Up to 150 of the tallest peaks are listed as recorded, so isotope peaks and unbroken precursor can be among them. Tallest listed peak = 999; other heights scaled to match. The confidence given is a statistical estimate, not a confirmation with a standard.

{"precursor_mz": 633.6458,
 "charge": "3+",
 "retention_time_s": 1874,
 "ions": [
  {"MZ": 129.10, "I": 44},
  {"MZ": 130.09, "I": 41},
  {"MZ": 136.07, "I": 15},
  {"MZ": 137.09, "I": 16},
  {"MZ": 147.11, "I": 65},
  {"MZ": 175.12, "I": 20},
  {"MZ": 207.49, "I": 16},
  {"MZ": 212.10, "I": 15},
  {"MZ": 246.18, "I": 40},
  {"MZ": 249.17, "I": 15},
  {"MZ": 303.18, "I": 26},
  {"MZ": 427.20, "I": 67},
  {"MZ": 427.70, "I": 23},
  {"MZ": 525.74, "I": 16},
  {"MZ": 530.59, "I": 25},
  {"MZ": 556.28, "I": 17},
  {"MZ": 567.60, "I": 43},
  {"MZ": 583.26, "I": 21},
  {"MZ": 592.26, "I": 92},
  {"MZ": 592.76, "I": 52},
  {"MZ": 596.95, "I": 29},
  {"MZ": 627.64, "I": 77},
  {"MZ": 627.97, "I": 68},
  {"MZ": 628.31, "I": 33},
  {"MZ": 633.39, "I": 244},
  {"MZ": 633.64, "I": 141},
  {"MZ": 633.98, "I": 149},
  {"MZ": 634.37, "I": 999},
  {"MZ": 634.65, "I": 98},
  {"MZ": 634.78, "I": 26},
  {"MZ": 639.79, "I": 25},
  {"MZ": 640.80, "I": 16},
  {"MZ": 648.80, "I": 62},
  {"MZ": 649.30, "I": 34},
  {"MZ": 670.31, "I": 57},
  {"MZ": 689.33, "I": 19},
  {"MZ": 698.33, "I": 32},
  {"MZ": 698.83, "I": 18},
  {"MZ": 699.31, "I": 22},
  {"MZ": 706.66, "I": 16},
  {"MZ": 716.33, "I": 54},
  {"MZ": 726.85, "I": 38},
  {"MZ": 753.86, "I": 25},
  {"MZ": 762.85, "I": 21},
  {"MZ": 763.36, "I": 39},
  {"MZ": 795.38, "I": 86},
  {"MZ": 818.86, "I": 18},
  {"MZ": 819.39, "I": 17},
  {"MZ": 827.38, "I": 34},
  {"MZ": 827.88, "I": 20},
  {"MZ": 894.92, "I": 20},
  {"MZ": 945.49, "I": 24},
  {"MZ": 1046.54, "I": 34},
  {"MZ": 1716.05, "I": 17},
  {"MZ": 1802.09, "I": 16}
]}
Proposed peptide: RPADFEHTNDLVEEVK (almost certain, 99%)
Precursor error: -0.8 ppm | Explained intensity: 42% | Bonds covered: 9 of 15 | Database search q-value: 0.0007 | Source protein: Enoyl-CoA hydratase domain-containing protein 3, mitochondrial (ech-2, D1MN80) | Taxon: Caenorhabditis elegans
Peak labels: precursor+++ M+1 = 633.98, precursor+++ = 633.64, b10++ = 592.26, precursor-H2O+++ = 627.64, precursor-H2O+++ M+1 = 627.97, b7++ = 427.20, y1+ = 147.11, b11++ = 648.80, b6+ = 716.33, b10++ M+1 = 592.76, y1-H2O+ = 129.10, y1-NH3+ = 130.09, y2+ = 246.18, b11++ M+1 = 649.30, b14++ = 827.38, y9+ = 1046.54, precursor-H2O+++ M+2 = 628.31, b12++ = 698.33, b11-H2O++ = 639.79, b13-H2O++ = 753.86, y8+ = 945.49, b7++ M+1 = 427.70, b6-NH3+ = 699.31, b13++ = 762.85, b10-H2O++ = 583.26, b14++ M+1 = 827.88, b12-H2O++ = 689.33, b14-NH3++ = 818.86, b9-H2O++ = 525.74, b4-NH3++ = 212.10

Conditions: Origin (species): Caenorhabditis elegans. Proteins were cut into peptides with trypsin. Data were collected with HCD fragmentation on Orbitrap Exploris 480.